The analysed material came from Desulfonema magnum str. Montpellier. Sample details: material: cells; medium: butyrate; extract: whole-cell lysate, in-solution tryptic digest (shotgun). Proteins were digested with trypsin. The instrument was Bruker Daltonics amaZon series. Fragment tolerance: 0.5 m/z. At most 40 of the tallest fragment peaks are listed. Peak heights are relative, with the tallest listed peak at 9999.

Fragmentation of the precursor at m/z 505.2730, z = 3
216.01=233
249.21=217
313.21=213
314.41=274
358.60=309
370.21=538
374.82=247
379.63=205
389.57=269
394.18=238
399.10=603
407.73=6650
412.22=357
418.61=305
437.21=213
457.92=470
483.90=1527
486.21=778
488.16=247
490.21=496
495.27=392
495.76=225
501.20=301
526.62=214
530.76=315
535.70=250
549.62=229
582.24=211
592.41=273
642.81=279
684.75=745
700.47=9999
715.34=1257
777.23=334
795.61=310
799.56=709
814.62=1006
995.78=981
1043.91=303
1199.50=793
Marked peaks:
y4 488.16
y6 +PD 700.47
y7 +V 799.56
y8^2 +D 457.92
y11 +PGM 1199.50
b2 +SK 216.01
b4 +VP 412.22
b7 +GMD 715.34
b8 +V 814.62
b8^2 407.73
b6-18 582.24
Candidate peptides:
  SKVPGMDVPDEVIK: very high, 99%
Molecular formula: C66H112N16O22S | Theoretical neutral mass: 1512.7858 Da | Mass error: +7.5 ppm | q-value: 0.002 | Protein's organism: Desulfonema magnum | Order not shown by the fragments: S1-K2, G5-M6, P9-D10, E11-K14